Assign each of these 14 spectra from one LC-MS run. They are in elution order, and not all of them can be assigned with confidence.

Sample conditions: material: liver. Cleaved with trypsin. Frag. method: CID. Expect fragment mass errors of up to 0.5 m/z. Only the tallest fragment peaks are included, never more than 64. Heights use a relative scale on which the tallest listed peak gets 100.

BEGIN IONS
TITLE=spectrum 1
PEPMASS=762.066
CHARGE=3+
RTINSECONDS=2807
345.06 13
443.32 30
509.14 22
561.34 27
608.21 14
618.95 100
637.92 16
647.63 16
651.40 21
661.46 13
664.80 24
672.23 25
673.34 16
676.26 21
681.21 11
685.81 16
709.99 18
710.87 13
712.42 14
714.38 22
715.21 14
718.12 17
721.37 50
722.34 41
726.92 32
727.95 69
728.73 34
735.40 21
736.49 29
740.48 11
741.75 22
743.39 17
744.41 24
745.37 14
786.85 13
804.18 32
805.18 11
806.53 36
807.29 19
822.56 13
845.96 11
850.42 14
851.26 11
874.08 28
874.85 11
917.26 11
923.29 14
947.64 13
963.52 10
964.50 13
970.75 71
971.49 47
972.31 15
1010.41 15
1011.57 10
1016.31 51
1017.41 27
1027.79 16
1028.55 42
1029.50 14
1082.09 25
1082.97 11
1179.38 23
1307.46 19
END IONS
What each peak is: y4 608.21; y5 +I 721.37; y6 +E 850.42; y7 +L 963.52; y10 2+ +PDV 637.92; y13 2+ +PNS 786.85; y14 2+ +A 822.56; y17 2+ +PAK 970.75; y17 3+ 647.63; b3 +TQD 345.06; b7 712.42; b10 +PNS 1010.41; b13 2+ +PDV 661.46; b14 2+ +L 718.12; b10 isotope 1011.57
Best candidate: TQDPAKAPNSPDVLEIE[+57.0215]FKK
Confidence: weak, 40%
Next best: TQDPAKAPNSPDVLEIEFK[+57.0215]K [very weak, 25%]; anything else [very weak, 35%]
Positional isomers that this scan does not fully resolve.
Measured neutral mass: 2283.176 Da

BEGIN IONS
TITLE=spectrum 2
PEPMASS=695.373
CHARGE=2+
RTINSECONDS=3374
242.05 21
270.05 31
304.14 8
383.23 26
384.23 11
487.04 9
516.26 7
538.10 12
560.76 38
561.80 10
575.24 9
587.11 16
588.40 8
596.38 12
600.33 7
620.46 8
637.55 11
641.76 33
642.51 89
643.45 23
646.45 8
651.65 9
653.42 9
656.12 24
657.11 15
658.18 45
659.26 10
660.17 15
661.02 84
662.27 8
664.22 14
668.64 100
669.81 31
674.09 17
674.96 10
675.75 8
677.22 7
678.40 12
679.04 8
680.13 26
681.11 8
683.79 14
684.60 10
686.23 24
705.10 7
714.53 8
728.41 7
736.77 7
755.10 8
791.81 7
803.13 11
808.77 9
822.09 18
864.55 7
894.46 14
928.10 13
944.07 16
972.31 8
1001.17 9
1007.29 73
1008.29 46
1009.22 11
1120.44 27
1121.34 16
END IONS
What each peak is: none made
Best candidate: unidentified
Measured neutral mass: 1388.731 Da

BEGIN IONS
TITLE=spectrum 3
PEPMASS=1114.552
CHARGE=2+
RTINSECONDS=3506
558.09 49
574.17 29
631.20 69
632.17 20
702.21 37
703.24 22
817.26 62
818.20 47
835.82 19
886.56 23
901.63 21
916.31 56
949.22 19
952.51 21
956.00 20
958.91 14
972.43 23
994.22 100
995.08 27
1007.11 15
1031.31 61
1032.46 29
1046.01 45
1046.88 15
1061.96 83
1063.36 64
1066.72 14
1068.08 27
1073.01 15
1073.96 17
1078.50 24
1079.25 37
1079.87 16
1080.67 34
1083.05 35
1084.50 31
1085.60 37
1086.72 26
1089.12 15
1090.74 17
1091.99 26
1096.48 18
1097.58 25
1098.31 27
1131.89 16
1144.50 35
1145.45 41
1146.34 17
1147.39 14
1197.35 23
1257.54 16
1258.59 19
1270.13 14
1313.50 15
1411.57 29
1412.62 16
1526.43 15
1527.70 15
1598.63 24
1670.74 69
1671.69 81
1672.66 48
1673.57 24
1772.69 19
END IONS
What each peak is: y5 574.17; y6 +G 631.20; y7 +A 702.21; y8 +D 817.26; y9 +V 916.31; y10 +D 1031.31; y11 +L 1144.50; y12 +L 1257.54; y16 1670.74; y16 2+ 835.82; y17 2+ +T 886.56; y19 2+ +SQ 994.22; b5 558.09; b10 1084.50; b13 +LDV 1411.57; y6 isotope 632.17; y7 isotope 703.24; y10 isotope 1032.46; b13 isotope 1412.62; y16 isotope 1671.69
Best candidate: [+57.0215]-AISQTPGC[+57.0215]VLLDVDAGPSTNR
Confidence: moderate, 70%
Next best: anything else [very weak, 30%]
Measured neutral mass: 2227.089 Da

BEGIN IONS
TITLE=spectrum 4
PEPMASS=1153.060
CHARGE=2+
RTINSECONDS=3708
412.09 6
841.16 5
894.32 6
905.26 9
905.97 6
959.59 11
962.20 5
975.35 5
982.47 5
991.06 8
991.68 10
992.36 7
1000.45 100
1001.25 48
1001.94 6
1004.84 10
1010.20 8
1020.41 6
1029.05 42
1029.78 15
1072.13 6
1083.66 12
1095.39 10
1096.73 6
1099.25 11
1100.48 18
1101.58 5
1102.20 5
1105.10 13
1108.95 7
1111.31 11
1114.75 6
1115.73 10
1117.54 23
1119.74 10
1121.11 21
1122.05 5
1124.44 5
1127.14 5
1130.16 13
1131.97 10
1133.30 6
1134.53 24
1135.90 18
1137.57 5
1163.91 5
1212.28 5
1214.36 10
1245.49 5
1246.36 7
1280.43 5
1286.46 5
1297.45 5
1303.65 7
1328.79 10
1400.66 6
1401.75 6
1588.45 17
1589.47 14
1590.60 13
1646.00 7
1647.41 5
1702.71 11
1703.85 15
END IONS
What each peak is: none made
Best candidate: no confident match
Measured neutral mass: 2304.105 Da

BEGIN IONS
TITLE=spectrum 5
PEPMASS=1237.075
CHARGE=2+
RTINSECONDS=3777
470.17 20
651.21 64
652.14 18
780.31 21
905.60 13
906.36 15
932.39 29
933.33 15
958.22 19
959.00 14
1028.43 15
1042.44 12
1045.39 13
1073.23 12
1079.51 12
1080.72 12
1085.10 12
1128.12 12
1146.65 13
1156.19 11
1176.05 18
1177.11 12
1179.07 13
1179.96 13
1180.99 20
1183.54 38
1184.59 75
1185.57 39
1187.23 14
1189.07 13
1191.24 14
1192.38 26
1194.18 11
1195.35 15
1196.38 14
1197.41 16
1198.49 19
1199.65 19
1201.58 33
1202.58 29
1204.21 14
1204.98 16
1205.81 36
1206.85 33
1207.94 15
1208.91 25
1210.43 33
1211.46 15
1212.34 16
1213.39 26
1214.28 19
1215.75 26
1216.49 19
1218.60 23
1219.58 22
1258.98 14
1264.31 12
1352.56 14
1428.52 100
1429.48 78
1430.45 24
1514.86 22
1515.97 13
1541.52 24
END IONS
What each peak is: y5 651.21; y6 +E 780.31; y8 +YV 1042.44; y11 +PC[+57.0215]E 1428.52; y12 +L 1541.52; y19 2+ 1179.96; b8 932.39; b9 +L 1045.39; b9-NH3 1028.43; y5 isotope 652.14; b8 isotope 933.33; y11 isotope 1429.48
Best candidate: [+57.0215]-GAQEVFNELPC[+57.0215]EYVEPHELR
Confidence: very weak, 30%
Next best: anything else [moderate, 70%]
Measured neutral mass: 2472.135 Da

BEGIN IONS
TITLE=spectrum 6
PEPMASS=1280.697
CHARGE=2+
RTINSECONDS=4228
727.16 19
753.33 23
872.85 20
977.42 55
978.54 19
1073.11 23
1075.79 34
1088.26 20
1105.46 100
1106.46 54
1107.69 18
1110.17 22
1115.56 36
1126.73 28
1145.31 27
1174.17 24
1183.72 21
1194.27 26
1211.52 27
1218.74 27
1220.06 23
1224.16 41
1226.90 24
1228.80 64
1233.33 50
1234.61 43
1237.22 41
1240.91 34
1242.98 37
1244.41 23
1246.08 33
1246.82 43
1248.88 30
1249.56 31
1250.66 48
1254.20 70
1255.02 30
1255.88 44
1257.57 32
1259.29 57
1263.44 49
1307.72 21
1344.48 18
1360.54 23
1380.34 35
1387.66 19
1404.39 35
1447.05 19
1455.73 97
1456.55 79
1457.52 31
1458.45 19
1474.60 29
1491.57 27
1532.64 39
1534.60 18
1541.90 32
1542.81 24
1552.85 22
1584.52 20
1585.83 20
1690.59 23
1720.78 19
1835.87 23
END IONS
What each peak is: y7 753.33; y11 1211.52; y13 +PF 1455.73; y15 +HK 1720.78; b6 727.16; b8 +LH 977.42; b9 +K 1105.46; b8 isotope 978.54; b9 isotope 1106.46; y13 isotope 1456.55
Best candidate: [+57.0215]-AAVLWELHKPFTIEDIEVAPPK
Confidence: very weak, 30%
Next best: anything else [moderate, 70%]
Measured neutral mass: 2559.379 Da

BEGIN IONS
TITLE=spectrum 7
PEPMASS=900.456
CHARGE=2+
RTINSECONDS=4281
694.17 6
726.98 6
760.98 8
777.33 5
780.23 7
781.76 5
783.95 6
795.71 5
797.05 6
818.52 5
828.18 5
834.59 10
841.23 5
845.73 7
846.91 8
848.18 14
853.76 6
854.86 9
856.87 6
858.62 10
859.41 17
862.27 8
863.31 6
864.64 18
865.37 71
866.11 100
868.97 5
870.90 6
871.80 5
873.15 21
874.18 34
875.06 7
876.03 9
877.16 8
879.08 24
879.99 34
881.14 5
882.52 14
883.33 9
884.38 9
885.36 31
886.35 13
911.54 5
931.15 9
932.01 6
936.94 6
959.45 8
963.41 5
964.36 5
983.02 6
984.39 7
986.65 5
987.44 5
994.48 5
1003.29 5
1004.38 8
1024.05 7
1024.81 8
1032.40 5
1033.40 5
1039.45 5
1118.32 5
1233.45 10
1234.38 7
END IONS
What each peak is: y6 694.17; y11 1233.45; y11 isotope 1234.38
Best candidate: [+57.0215]-SPVLLDDPVLC[+57.0215]AMANK
Confidence: very weak, 30%
Next best: anything else [moderate, 70%]
Measured neutral mass: 1798.897 Da

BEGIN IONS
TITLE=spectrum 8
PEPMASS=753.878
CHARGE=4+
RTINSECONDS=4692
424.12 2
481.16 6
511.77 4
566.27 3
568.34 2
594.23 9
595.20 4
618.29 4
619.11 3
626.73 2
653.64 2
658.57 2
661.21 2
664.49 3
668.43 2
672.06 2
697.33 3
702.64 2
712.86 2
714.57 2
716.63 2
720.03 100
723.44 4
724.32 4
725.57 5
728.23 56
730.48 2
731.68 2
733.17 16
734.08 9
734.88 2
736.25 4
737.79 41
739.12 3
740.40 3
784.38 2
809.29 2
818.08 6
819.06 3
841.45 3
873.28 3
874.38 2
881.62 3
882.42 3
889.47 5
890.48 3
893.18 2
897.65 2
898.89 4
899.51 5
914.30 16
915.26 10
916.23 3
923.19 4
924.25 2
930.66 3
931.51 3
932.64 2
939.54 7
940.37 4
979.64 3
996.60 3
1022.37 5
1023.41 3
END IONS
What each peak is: b5 661.21; b7 +FD 923.19; b7 isotope 924.25
Best candidate: [+57.0215]-GHFYVFDVLDQDGNIVNPSEIQAHLK
Confidence: very weak, 25%
Next best: GH[+57.0215]FYVFDVLDQDGNIVNPSEIQAHLK [very weak, 10%]; anything else [moderate, 65%]
Positional isomers that this scan does not fully resolve.
Measured neutral mass: 3011.483 Da

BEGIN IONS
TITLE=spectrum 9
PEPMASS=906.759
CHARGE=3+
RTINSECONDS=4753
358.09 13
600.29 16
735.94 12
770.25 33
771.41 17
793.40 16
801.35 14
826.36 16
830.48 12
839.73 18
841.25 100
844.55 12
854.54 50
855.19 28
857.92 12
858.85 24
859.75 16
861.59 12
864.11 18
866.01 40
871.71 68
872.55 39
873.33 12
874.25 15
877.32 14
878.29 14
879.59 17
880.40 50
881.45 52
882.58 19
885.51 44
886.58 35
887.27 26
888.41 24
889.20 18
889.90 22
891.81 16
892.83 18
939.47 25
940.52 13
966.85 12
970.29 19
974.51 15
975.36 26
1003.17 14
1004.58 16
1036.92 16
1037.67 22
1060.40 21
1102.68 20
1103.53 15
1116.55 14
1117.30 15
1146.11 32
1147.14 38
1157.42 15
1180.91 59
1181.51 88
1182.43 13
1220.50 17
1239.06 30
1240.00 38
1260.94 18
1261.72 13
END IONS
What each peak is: y3 +NPK 358.09; y5 +LE 600.29; y7 +GI 770.25; y8 +A 841.25; y9 +E 970.29; y11 +SY 1220.50; y13 2+ +HI 735.94; y14 2+ +M 801.35; y15 2+ +L 857.92; y18 2+ +DEN 1036.92; y19 2+ +M 1102.68; y20 2+ +S 1146.11; y21 2+ +W 1239.06; y22 3+ +P 858.85; b9 1117.30; b13 2+ 793.40; b15 2+ +YE 939.47; b17 2+ +AG 1003.17; b19 2+ +IL 1116.55; b20 2+ +E 1181.51; y7 isotope 771.41
Best candidate: [+57.0215]-SPWSMDENLMHISYEAGILENPK
Confidence: moderate, 65%
Next best: anything else [very weak, 35%]
Measured neutral mass: 2717.255 Da

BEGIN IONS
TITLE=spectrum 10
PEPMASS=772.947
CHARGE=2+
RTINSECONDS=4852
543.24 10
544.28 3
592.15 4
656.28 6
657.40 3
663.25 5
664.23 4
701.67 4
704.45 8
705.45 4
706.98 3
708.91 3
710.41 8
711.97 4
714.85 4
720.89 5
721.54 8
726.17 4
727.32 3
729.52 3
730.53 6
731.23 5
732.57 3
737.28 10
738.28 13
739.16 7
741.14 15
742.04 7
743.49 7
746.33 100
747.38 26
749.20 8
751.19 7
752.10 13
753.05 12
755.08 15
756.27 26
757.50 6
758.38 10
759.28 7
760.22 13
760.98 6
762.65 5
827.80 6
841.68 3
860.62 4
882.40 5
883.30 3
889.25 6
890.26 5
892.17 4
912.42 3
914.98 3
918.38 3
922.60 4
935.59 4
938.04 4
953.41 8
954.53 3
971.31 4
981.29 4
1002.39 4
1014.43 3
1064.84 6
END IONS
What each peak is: none made
Best candidate: no confident match
Measured neutral mass: 1543.879 Da

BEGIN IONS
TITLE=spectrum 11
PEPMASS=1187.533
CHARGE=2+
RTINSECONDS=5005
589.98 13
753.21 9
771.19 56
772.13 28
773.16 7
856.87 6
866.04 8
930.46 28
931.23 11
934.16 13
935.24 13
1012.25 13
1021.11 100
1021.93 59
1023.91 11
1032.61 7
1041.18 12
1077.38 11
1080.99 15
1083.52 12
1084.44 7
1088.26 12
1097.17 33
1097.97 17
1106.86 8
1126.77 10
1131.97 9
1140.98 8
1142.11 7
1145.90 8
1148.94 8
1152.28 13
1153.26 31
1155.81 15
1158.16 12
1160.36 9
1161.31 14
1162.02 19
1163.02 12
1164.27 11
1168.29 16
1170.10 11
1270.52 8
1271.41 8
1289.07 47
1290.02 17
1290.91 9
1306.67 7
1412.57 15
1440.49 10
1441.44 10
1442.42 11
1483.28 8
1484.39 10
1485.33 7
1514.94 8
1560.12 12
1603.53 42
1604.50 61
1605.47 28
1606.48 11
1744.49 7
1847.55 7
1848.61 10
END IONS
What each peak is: y6 771.19; y7 +Y 934.16; y9 +PE 1160.36; y11 +DH 1412.57; y12 +A 1483.28; y17 2+ 1021.11; b9 1077.38; b12 +HPE 1440.49; b13 +Y 1603.53; b15 +PF 1847.55; b17 2+ +SE 1032.61; b18 2+ +E 1097.17; y6-H2O 753.21; y6 isotope 772.13; b12 isotope 1441.44; b15 isotope 1848.61
Best candidate: [+57.0215]-YLPAEFLADHPEYPFSEEY
Confidence: moderate, 75%
Next best: anything else [very weak, 25%]
Measured neutral mass: 2373.051 Da

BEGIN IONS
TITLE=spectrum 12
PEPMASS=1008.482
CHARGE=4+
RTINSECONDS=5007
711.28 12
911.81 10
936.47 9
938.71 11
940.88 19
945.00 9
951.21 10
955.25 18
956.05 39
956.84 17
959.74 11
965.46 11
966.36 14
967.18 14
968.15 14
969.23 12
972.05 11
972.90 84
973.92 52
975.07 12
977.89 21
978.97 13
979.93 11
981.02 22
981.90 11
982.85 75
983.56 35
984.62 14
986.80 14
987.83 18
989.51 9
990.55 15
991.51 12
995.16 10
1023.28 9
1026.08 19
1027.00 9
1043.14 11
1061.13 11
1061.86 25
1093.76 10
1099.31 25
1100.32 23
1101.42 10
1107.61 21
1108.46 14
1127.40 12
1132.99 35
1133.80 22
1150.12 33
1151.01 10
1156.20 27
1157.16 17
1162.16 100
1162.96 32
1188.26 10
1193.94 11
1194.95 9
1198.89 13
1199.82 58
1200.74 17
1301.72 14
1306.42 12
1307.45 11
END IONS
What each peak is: y19 2+ 1026.08; y24 2+ 1301.72; y31 3+ 1132.99; y32 3+ +S 1162.16; y33 3+ +L 1199.82; y20 2+ or a11 1107.61
Best candidate: ASLYLSTNNGNMYTSSLYGC[+57.0215]LASLLSHH[+57.0215]SAQELAGSR
Confidence: very weak, 15%
Next best: ASLYLSTNNGNMYTSSLYGC[+57.0215]LASLLSH[+57.0215]HSAQELAGSR [very weak, 15%]; ASLYLSTNNGNMYTSSLYGC[+57.0215]LASLLSHHSAQE[+57.0215]LAGSR [very weak, 10%]; anything else [weak, 60%]
Positional isomers that this scan does not fully resolve.
Measured neutral mass: 4029.899 Da

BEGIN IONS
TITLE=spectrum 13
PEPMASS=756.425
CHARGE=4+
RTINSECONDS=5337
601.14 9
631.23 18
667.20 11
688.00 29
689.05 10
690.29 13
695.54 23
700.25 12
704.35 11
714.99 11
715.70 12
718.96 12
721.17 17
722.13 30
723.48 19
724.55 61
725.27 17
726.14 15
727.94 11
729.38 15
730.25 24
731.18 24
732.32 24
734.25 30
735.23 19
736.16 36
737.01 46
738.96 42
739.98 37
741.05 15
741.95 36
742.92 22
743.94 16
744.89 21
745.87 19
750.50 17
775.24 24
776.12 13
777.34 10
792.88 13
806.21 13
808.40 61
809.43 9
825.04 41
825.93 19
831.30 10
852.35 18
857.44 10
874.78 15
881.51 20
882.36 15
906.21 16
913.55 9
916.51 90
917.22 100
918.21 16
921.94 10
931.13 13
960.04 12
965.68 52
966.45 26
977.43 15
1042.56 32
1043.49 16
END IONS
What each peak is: y8 977.43; y13 2+ 825.04; y14 2+ +L 881.51; y15 2+ +V 931.13; y20 3+ 808.40; y24 3+ 965.68; b12 2+ 688.00
Best candidate: KFPLDPLITHVLPFEK[+57.0215]INEAFDLLR
Confidence: very weak, 30%
Next best: KFPLDPLITHVLPFE[+57.0215]KINEAFDLLR [very weak, 30%]; KFPLDPLITHVLPFEKINE[+57.0215]AFDLLR [very weak, 10%]; anything else [very weak, 30%]
Positional isomers that this scan does not fully resolve.
Measured neutral mass: 3021.671 Da

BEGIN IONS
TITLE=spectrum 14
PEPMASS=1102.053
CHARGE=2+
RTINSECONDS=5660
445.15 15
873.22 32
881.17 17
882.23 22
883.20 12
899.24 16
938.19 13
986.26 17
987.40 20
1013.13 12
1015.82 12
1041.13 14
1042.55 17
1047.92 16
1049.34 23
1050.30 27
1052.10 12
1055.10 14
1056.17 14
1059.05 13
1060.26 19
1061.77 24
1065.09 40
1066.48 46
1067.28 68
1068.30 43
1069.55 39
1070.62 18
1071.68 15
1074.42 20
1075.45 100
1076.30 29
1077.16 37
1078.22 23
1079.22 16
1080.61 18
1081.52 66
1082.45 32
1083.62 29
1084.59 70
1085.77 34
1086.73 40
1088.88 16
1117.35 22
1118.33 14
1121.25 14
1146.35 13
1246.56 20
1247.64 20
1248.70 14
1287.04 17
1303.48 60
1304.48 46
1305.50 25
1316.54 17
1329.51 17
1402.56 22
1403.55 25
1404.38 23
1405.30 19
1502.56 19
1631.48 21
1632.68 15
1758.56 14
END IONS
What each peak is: y4 445.15; y8 873.22; y9 +L 986.26; y10 +M 1117.35; y11 +E 1246.56; y12 +G 1303.48; y13 +V 1402.56; b9 899.24; b13 1329.51; b9-H2O 881.17; b9-NH3 882.23; b10-H2O 938.19; b11-H2O 1067.28; b9-NH3 isotope 883.20; b11-H2O isotope 1068.30; y10 isotope 1118.33; y12 isotope 1304.48
Best candidate: NEGATVEVVGEMLDEAIQVAK at M+1
Confidence: moderate, 80%
Next best: anything else [very weak, 20%]
Measured neutral mass: 2202.091 Da (M+1 peak)